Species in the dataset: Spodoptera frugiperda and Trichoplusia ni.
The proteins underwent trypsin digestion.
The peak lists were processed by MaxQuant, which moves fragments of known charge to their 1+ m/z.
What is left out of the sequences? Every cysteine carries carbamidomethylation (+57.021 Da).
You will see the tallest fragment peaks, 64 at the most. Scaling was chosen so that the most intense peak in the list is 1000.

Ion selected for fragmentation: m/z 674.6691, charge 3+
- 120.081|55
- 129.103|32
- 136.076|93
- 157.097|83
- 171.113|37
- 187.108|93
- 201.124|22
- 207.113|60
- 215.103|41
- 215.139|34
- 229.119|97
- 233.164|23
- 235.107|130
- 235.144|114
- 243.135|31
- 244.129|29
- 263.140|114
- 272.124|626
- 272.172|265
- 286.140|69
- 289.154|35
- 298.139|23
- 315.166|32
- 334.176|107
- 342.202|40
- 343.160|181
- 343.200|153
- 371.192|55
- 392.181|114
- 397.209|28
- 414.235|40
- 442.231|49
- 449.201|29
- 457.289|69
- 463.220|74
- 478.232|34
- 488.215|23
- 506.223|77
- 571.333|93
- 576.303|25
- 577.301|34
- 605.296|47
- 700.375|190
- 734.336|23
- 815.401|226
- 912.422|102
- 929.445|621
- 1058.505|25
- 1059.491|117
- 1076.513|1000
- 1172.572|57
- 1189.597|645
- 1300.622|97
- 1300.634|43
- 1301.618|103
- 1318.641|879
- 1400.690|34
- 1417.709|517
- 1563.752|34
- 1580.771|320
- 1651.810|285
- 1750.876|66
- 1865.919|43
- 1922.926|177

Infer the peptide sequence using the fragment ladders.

The precursor's neutral mass is 2020.985 Da, given m/z 674.6691 and charge 3+.

y-ion ladder, read starting at the C-terminus, from H2O plus a proton (19.018):
y2 272.172: +253.154 = a gap, perhaps P + R
y4 457.289: +185.117 = a gap, perhaps G + K
y5 571.333: +114.044 = N
y6 700.375: +129.042 = E
y7 815.401: +115.026 = D
y8 929.445: +114.044 = N
y9 1076.513: +147.068 = F
y10 1189.597: +113.084 = L/I
y11 1318.641: +129.044 = E
y12 1417.709: +99.068 = V
y13 1580.771: +163.062 = Y
y14 1651.810: +71.039 = A
y15 1750.876: +99.066 = V
y16 1865.919: +115.043 = D
y17 1922.926: +57.007 = G
Going from the last y ion to the whole peptide (MH+): 99.07 = V

b series, reading in from the N-terminus, initial value a proton (1.007):
b ion 157.097: +156.090 = a gap, perhaps R, or G + V
b ion 272.124: +115.027 = D
b ion 371.192: +99.068 = V
b ion 442.231: +71.039 = A
b ion 605.296: +163.065 = Y

So far the sequence reads VGDVAYVELFNDEN{185.117}{253.154}, with masses in place of the unread parts. Read L as L or I.

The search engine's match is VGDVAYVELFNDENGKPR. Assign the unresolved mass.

GK accounts for the 185.117 gap (calc. 185.116).
PR accounts for the 253.154 gap (calc. 253.154).
Its calculated mass is 2020.985 Da, and the precursor gives 2020.985.

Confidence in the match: high
Peak annotations: y2 +PR = 272.17; y4 +GK = 457.29; y5 +N = 571.33; y6 +E = 700.38; y7 +D = 815.40; y8 +N = 929.45; y9 +F = 1076.51; y10 +L = 1189.60; y11 +E = 1318.64; y12 +V = 1417.71; y13 +Y = 1580.77; y14 +A = 1651.81; y15 +V = 1750.88; y16 +D = 1865.92; y17 +G = 1922.93; b2 +VG = 157.10; b3 +D = 272.12; b4 +V = 371.19; b5 +A = 442.23; b6 +Y = 605.30; y8-17 = 912.42; y9-18 = 1058.51; y9-17 = 1059.49; y10-17 = 1172.57; y11-18 = 1300.62; y11-17 = 1301.62; y12-17 = 1400.69; y13-17 = 1563.75; a2 = 129.10; a3 = 244.13; a4 = 343.20; a5 = 414.24; a6 = 577.30; int. VA = 171.11; int. DV-28 = 187.11; int. VE-28 = 201.12; int. AY-28 = 207.11; int. DV = 215.10; int. EL-28 = 215.14; int. VE = 229.12; int. AY = 235.11; int. YV-28 = 235.14; int. EL = 243.14; int. YV = 263.14; int. DVA = 286.14; int. VAY = 334.18; int. VEL = 342.20; int. GDVA = 343.16; int. YVE = 392.18; int. DVAY = 449.20; int. AYVE = 463.22; immonium F = 120.08; immonium Y = 136.08